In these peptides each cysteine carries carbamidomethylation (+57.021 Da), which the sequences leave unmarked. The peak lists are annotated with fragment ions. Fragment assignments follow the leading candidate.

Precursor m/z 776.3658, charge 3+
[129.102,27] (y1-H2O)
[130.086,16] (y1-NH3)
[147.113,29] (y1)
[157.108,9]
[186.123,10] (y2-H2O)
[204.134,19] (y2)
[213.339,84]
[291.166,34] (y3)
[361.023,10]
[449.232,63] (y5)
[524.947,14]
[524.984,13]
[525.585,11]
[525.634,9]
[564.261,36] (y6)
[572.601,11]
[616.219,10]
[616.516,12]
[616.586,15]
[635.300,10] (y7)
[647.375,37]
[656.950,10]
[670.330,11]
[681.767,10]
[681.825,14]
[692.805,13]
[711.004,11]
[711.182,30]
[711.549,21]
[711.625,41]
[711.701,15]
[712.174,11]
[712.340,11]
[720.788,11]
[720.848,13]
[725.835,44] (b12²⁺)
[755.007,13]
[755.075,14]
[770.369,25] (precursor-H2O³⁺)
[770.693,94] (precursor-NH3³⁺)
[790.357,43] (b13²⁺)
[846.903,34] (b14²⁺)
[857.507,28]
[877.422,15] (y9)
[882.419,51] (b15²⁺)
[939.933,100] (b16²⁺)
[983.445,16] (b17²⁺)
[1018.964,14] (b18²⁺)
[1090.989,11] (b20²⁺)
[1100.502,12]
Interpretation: RHAEQERDELADEIAN(deam)SASGK
How sure: probable
PTMs: deamidation on N16
Chemical formula: C93H151N31O39
Monoisotopic mass: 2326.0785 Da
Mass error: -1.3 ppm
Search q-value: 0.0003
Species: Mus musculus
Stretches of unproven order: R1-D12

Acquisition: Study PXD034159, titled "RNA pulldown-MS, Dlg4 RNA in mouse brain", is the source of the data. Derived from Mus musculus. The sample: material: brain lysate; extract: RNA pulldown eluate (biotin elution). Proteins were proteolysed with trypsin. Spectrometer: Q Exactive HF.